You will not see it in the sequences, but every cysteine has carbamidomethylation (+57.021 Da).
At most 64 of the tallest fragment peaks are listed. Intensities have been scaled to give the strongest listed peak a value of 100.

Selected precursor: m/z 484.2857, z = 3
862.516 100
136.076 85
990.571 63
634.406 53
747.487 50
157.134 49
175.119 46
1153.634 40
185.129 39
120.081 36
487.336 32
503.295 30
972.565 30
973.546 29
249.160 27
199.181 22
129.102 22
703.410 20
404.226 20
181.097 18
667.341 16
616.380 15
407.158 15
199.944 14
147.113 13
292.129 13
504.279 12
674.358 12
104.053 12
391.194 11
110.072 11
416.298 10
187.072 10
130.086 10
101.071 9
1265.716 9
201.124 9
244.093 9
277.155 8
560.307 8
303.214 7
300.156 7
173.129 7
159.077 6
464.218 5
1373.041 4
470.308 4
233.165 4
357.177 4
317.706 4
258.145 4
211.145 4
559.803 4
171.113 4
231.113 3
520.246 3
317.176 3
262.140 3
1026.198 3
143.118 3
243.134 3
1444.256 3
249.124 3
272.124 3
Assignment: LALYQDLFALKR (almost certain, 99%)
PTMs: none; Mass error: +0.6 ppm; Measured neutral mass: 1449.835 Da
Identified fragments:
- immonium Q, 101.071
- immonium F, 120.081
- immonium Y, 136.076
- a2+, 157.134
- y1+, 175.119
- b2+, 185.129
- QD internal, 244.093
- LY-CO internal, 249.160
- LY internal, 277.155
- YQ internal, 292.129
- y2+, 303.214
- y5++, 317.706
- QDL internal, 357.177
- YQD internal, 407.158
- y3+, 416.298
- y4-NH3+, 470.308
- y4+, 487.336
- y5+, 634.406
- y6+, 747.487
- y7+, 862.516
- y8-H2O+, 972.565
- y8-NH3+, 973.546
- y8+, 990.571
- y9+, 1153.634

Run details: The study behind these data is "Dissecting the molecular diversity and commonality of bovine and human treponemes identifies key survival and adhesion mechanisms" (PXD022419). Recorded for this sample: organism: Treponema phagedenis; material: cell pellet. The protease used was trypsin. The mass spectrometer was Q Exactive.